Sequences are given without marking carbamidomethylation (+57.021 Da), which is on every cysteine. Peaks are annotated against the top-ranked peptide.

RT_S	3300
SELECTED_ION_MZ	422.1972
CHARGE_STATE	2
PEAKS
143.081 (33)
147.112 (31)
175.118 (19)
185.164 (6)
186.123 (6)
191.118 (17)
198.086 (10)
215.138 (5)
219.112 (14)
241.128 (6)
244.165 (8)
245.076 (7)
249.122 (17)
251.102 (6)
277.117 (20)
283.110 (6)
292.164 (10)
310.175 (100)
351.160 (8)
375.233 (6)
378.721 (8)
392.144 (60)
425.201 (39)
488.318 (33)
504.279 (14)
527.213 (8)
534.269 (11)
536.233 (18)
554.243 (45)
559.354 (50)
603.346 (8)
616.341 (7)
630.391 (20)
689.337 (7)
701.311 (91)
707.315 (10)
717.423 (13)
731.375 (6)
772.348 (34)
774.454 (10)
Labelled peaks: 147.11: y1; 310.18: y2; 425.20: y3; 554.24: y4; 701.31: y5; 351.16: y5^2; 772.35: y6; 143.08: b2; 292.16: y2-18; 536.23: y4-18; 191.12: AF-28 internal; 219.11: AF internal; 245.08: ED internal; 249.12: FE-28 internal; 277.12: FE internal; 392.14: FED internal
Hits: {"AAFEDYK": 0.99}
PTMs: none; Molecular formula: C39H54N8O13; Error: -1.4 ppm; Matched intensity: 66%; Bonds covered: 6 of 6; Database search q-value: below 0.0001; Species: Bdellovibrio bacteriovorus; Neutral mass: 842.380 Da

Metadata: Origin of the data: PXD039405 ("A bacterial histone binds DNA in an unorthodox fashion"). Cleavage enzyme: trypsin. The method of fragmentation was HCD.